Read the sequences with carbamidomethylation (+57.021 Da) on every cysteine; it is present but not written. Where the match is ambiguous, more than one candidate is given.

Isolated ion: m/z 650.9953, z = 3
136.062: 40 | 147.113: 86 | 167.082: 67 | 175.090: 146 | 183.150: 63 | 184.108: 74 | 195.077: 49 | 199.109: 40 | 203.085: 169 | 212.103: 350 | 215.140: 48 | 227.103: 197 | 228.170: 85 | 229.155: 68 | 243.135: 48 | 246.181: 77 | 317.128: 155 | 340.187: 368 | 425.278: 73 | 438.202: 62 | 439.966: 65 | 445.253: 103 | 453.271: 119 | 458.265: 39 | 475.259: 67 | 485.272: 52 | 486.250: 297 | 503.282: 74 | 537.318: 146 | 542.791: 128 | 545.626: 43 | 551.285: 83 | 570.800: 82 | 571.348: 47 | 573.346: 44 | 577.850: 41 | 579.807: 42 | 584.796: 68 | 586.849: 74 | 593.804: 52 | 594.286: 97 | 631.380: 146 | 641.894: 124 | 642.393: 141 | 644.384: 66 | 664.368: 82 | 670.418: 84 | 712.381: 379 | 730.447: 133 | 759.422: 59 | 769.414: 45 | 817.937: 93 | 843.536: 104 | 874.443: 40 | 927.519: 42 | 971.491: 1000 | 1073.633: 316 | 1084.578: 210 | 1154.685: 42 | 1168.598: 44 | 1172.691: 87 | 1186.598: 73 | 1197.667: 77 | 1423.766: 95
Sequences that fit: {"MANPNPEIIPDDAKAAGAR": "99%"}
Modifications: none; Chemical formula: C82H135N25O28S; Precursor error: +0.6 ppm; Cleavages seen: 12 of 18; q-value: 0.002; Termini: one end was not made by the enzyme; Residues whose order the peaks leave open: M1-A2, P6-E7, A15-R19
Peaks accounted for:
971.491 → y10
712.381 → y14^2
340.187 → internal PEI
212.103 → internal NP
486.250 → y10^2
1084.578 → y11
227.103 → internal PE
203.085 → b2
317.128 → b3
175.090 → a2
542.791 → y11^2
453.271 → internal PEII
445.253 → y5
1423.766 → y14
817.937 → y16^2
551.285 → internal PNPEI
664.368 → internal PNPEII
1197.667 → y12
184.108 → internal NP-28
644.384 → y7
438.202 → internal PNPE
759.422 → y8
243.135 → internal EI
215.140 → internal EI-28
769.414 → y15^2
573.346 → y6
545.626 → y16^3
874.443 → y9
199.109 → internal PE-28

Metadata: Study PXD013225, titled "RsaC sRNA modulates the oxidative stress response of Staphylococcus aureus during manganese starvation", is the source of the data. Species of origin: Staphylococcus aureus. Cytoplasmic protein extracts from cells grown 6 h, trypsin digestion, label-free spectral count nanoLC-MS/MS (TripleTOF 5600 or Q Exactive), in triplicate. Experimental condition: material: cytoplasmic proteins; method: label-free nanoLC-MS/MS. Proteolysis was carried out with trypsin.